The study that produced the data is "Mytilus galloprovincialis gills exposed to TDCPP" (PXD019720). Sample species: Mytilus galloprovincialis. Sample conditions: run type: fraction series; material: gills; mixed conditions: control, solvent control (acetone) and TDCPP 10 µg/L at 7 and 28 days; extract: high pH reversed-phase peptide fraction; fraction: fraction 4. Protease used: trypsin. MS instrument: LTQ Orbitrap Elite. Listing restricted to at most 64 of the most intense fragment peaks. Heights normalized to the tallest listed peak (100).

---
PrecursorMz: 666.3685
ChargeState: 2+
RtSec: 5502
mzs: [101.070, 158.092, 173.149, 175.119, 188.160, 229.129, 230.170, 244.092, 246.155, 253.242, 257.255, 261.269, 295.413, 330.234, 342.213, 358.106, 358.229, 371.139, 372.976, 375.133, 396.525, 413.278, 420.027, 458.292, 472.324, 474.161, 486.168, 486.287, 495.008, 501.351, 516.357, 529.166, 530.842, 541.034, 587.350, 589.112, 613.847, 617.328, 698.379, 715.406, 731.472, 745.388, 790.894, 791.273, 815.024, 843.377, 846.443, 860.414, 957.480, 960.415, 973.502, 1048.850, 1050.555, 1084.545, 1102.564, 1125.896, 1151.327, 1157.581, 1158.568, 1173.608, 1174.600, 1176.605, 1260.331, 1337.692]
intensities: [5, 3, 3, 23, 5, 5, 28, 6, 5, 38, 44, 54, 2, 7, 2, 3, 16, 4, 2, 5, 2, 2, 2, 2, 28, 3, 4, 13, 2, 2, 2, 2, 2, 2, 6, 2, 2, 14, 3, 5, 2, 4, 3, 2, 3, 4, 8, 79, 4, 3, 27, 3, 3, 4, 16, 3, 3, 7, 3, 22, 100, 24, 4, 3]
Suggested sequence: (+229.16)-QQMQDIIAR
Assignment confidence: 99%
Molecular formula: C53[13C]4H99N16[15N]O17S
Monoisotopic mass: 1330.7230 Da
Mass error: -0.4 ppm
Share of listed intensity explained: 42%
Bonds covered: 8 of 8
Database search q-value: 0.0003
Labelled peaks:
175.119  y1
246.155  y2
472.324  y4
587.350  y5
715.406  y6
846.443  y7
358.229  b1
486.287  b2
617.328  b3
745.388  b4
860.414  b5
973.502  b6
158.092  y1-NH3
229.129  y2-NH3
342.213  y3-NH3
698.379  y6-NH3
957.480  y8-NH3
843.377  b5-NH3
330.234  a1
458.292  a2
375.133  internal-MQD
101.070  immonium Q
230.170  tag ion